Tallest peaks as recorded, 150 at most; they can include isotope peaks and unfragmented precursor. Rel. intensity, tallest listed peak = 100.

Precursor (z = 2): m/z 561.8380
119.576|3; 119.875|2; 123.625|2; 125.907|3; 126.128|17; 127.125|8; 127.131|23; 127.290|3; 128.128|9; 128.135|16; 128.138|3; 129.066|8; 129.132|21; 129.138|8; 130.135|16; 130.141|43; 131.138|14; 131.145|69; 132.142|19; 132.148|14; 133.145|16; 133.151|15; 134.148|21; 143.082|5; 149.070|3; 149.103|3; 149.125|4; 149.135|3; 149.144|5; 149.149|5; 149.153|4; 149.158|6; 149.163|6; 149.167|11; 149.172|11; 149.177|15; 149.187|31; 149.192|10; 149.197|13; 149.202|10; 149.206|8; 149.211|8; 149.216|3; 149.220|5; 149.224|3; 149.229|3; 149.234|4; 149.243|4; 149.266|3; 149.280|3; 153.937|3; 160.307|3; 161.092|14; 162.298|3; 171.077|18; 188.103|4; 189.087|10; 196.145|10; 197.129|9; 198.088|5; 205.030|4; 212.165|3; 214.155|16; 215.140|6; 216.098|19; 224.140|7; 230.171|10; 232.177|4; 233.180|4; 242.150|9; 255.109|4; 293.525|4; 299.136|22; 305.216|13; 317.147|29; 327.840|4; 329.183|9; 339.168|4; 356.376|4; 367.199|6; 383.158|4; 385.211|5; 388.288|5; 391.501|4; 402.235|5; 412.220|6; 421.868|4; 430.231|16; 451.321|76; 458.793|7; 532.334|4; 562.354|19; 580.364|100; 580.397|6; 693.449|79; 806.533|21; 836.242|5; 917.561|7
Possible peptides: {"TSQLLEK[TMTpro]": "good"}
Error: -0.2 ppm | Matched intensity: 71% | Cleavages seen: 5 of 6 | Organism: Mus musculus | Measured neutral mass: 1121.661 Da | Order not shown by the fragments: T1-S2
Peak identities:
126.128	tag reporter
127.125	tag reporter
127.131	tag reporter
128.128	tag reporter
128.135	tag reporter
128.138	tag reporter
129.132	tag reporter
129.138	tag reporter
130.135	tag reporter
130.141	tag reporter
131.138	tag reporter
131.145	tag reporter
132.142	tag reporter
132.148	tag reporter
133.145	tag reporter
133.151	tag reporter
134.148	tag reporter
161.092	a2
171.077	b2-18
188.103	int(SQ-28)
189.087	b2
198.088	int(SQ-18)
214.155	int(QL-28)
216.098	int(SQ)
242.150	int(QL)
299.136	b3-18
305.216	intact tag
317.147	b3
329.183	int(SQL)
402.235	a4
412.220	b4-18
430.231	b4
451.321	y1
458.793	y5-18^2
562.354	y2-18
580.364	y2
693.449	y3
806.533	y4
917.561	y5-17

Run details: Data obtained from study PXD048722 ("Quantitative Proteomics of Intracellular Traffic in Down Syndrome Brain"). The sample material stems from Mus musculus. Cortex synaptic (Triton-insoluble) fraction; urea/thiourea extraction, barocycler trypsin digestion, TMTpro 16plex labelling, high-pH reversed-phase fractionation with concatenation; nanoLC C18 on Orbitrap Eclipse with FAIMS (CV -45/-60/-75), HCD MS2. Sample details: strain: Ts65Dn x B6C3F1 offspring; material: cerebral cortex synaptic fraction; extract: Triton-insoluble synaptic fraction. Proteins were subjected to digestion with trypsin.